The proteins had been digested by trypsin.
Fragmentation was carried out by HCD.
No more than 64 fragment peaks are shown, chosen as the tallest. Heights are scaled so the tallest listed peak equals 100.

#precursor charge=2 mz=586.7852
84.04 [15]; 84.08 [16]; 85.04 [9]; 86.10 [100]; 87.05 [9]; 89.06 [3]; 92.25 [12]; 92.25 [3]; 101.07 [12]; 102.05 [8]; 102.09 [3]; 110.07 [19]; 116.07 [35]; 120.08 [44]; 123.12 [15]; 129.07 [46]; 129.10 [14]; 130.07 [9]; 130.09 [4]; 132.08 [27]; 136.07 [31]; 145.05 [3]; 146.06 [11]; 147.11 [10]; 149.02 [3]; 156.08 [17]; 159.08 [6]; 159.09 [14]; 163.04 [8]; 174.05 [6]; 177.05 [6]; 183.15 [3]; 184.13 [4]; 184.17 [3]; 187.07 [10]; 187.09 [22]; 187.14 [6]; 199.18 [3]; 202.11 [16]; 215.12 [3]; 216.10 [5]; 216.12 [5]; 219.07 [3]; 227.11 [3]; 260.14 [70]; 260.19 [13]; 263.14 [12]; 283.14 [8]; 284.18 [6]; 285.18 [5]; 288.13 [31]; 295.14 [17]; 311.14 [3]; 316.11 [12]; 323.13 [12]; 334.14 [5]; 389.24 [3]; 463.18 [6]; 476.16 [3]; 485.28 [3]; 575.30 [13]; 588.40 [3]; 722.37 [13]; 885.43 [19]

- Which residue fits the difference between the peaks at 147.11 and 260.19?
  The residue matching the gap of 113.08 is leucine or isoleucine (L/I), residue mass 113.08.

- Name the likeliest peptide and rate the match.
  TWYFGEELK (99%)

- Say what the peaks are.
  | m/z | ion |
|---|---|
| 84.04 | immonium E-H2O |
| 84.08 | immonium K-NH3 |
| 86.10 | immonium L/I |
| 102.05 | immonium E |
| 120.08 | immonium F |
| 129.10 | y1-H2O |
| 130.09 | y1-NH3 |
| 136.07 | immonium Y |
| 147.11 | y1 |
| 159.08 | GE-CO internal |
| 159.09 | immonium W |
| 187.07 | GE internal |
| 260.14 | a2 |
| 260.19 | y2 |
| 283.14 | YF-CO internal |
| 288.13 | b2 |
| 311.14 | YF internal |
| 316.11 | GEE internal |
| 334.14 | FGE internal |
| 389.24 | y3 |
| 463.18 | FGEE internal |
| 575.30 | y5 |
| 722.37 | y6 |
| 885.43 | y7 |

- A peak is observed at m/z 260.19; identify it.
  m/z 260.19 is identified as y2, representing the last 2 residues (LK), charge 1+.

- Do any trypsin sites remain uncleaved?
  No, none.

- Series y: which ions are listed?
  y1, y2, y3, y5, y6 and y7.

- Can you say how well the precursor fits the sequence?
  Theoretical m/z = 586.7848, thus error = +0.7 ppm.